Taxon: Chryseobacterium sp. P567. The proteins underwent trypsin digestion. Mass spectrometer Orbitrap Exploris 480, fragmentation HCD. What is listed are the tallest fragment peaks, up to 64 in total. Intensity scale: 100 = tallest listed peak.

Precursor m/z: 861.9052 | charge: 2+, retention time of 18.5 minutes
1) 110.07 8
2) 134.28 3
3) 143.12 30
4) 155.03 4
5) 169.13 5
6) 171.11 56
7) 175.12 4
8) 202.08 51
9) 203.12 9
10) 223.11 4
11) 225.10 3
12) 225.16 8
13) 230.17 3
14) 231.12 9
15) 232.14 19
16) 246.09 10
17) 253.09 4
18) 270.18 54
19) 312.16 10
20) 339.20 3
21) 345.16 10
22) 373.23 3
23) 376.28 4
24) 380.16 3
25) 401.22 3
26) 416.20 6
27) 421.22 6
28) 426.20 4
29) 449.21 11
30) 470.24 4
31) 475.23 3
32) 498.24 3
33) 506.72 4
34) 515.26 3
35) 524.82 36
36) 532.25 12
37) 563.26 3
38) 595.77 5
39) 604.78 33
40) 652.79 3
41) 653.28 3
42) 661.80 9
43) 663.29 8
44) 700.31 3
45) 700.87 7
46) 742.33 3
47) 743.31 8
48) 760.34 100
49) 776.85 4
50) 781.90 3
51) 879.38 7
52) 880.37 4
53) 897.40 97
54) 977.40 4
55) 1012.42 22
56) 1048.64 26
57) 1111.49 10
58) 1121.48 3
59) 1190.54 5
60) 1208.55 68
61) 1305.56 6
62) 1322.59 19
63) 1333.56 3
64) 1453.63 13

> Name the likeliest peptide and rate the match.
AVVMNPVDHPMGGGEGR (prob. 99%)

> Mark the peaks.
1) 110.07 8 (imm. H)
2) 134.28 3 (?)
3) 143.12 30 (a2)
4) 155.03 4 (?)
5) 169.13 5 (?)
6) 171.11 56 (b2)
7) 175.12 4 (y1)
8) 202.08 51 (?)
9) 203.12 9 (int(VM-CO))
10) 223.11 4 (?)
11) 225.10 3 (int(DH-CO))
12) 225.16 8 (?)
13) 230.17 3 (?)
14) 231.12 9 (int(VM))
15) 232.14 19 (y2)
16) 246.09 10 (int(MN))
17) 253.09 4 (int(DH))
18) 270.18 54 (b3)
19) 312.16 10 (int(PVD))
20) 339.20 3 (?)
21) 345.16 10 (int(VMN))
22) 373.23 3 (a4)
23) 376.28 4 (?)
24) 380.16 3 (?)
25) 401.22 3 (b4)
26) 416.20 6 (?)
27) 421.22 6 (?)
28) 426.20 4 (int(NPVD))
29) 449.21 11 (?)
30) 470.24 4 (?)
31) 475.23 3 (y5)
32) 498.24 3 (b5-NH3)
33) 506.72 4 (y10 2+)
34) 515.26 3 (b5)
35) 524.82 36 (?)
36) 532.25 12 (y6)
37) 563.26 3 (?)
38) 595.77 5 (y12-H2O 2+)
39) 604.78 33 (y12 2+)
40) 652.79 3 (y13-H2O 2+)
41) 653.28 3 (y13-NH3 2+)
42) 661.80 9 (y13 2+)
43) 663.29 8 (y7)
44) 700.31 3 (?)
45) 700.87 7 (?)
46) 742.33 3 (y8-H2O)
47) 743.31 8 (y8-NH3)
48) 760.34 100 (y8)
49) 776.85 4 (y15 2+)
50) 781.90 3 (?)
51) 879.38 7 (y9-H2O)
52) 880.37 4 (y9-NH3)
53) 897.40 97 (y9)
54) 977.40 4 (?)
55) 1012.42 22 (y10)
56) 1048.64 26 (?)
57) 1111.49 10 (y11)
58) 1121.48 3 (?)
59) 1190.54 5 (y12-H2O)
60) 1208.55 68 (y12)
61) 1305.56 6 (y13-NH3)
62) 1322.59 19 (y13)
63) 1333.56 3 (?)
64) 1453.63 13 (y14)

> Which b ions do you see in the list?
b2, b3, b4 and b5.

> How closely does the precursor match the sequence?
From the calculated m/z, 861.9062, an error of -1.1 ppm follows.